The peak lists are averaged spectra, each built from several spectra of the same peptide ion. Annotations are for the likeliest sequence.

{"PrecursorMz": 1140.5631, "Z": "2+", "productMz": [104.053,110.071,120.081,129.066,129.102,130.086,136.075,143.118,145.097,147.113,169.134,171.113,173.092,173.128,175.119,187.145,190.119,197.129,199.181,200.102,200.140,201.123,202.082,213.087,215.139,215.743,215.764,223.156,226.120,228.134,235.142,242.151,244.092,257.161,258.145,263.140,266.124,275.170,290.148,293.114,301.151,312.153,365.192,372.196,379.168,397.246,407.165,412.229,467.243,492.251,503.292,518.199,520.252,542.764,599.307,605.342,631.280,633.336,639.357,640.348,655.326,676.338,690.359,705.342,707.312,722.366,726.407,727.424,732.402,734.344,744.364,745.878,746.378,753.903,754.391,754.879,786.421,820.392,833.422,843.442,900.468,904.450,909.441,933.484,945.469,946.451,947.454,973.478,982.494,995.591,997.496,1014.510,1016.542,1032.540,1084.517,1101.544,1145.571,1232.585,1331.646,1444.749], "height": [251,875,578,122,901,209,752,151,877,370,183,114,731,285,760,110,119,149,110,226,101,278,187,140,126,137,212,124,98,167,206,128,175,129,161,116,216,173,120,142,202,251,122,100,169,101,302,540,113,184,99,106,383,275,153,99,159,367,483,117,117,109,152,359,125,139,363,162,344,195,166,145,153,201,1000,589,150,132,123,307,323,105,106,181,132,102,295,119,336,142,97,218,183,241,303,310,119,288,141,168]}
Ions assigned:
immonium M	104.053
immonium H	110.071
immonium F	120.081
y1-H2O	129.102
y1-NH3	130.086
a2	145.097
y1	147.113
b2	173.092
internal GGI	228.134
y2-H2O	257.161
y2-NH3	258.145
y2	275.170
b3	301.151
internal GGIH	365.192
internal PGDH	407.165
y3	412.229
internal PGDHI	520.252
y11-NH3 2+	542.764
internal PGDHIL	633.336
y6	639.357
b7	707.312
y7	786.421
b8	820.392
y8	843.442
y9	900.468
y17-H2O 2+	904.450
b9	933.484
y10	1014.510
b10	1032.540
y11-NH3	1084.517
y11	1101.544
What it could be:
1. TAQPGDHILVM(ox)SNGGFGGIHQK (prob. 99%)
Formula: C98H154N30O31S | Explained intensity: 43% | From protein: UDP-N-acetylmuramate--L-alanyl-gamma-D-glutamyl-meso-2,6-diaminoheptandioate ligase (mpl, P37773) | Location: 423-444

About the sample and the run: Sample origin: Escherichia coli. Fragmentation = HCD.